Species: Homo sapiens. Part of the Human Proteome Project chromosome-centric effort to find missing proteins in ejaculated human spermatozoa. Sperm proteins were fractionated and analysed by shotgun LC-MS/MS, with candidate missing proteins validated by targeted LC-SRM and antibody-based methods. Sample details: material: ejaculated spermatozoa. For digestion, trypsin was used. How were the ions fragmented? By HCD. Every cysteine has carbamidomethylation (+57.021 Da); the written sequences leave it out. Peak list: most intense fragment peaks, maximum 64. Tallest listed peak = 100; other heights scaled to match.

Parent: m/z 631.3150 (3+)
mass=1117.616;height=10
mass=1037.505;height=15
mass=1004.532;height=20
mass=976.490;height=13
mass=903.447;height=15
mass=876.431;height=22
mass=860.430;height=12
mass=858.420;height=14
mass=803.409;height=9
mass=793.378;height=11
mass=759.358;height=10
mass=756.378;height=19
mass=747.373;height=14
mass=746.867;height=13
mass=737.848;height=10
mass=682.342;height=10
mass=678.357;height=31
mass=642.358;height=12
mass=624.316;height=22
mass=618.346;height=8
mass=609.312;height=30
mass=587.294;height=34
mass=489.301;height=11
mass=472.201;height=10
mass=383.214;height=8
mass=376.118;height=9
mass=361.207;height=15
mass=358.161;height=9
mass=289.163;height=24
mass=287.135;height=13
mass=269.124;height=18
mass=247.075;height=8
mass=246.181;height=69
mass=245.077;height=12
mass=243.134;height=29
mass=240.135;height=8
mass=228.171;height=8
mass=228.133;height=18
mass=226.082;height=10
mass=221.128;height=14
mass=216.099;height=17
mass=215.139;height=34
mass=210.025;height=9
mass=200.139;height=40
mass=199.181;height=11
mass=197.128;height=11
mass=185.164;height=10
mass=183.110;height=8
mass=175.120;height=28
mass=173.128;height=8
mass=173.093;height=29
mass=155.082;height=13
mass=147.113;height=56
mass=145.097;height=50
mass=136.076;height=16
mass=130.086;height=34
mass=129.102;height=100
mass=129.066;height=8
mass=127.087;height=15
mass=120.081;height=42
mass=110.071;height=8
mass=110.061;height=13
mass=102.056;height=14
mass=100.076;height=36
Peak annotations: immonium E 102.056, y1-H2O 129.102, y1-NH3 130.086, a2 145.097, y1 147.113, b2-H2O 155.082, b2 173.093, y2-H2O 228.171, y2 246.181, b3-H2O 269.124, b3 287.135, internal LED 358.161, y3 361.207, internal EDM 376.118, internal NLED 472.201, y4 489.301, y5 618.346, y11²⁺ 682.342, y12²⁺ 746.867, y12²⁺ M+1 747.373, y13²⁺ 803.409, y7-H2O 858.420, y14²⁺ 860.430, y7 876.431, y8 1004.532, y9 1117.616
Interpretation: ATNLEDMLKEEEKDVK 0.99
Mods: none | Intensity explained: 47% | Bonds covered: 12 of 15 | Taxon: Homo sapiens | Order taken from the database: A1-T2, D6-M7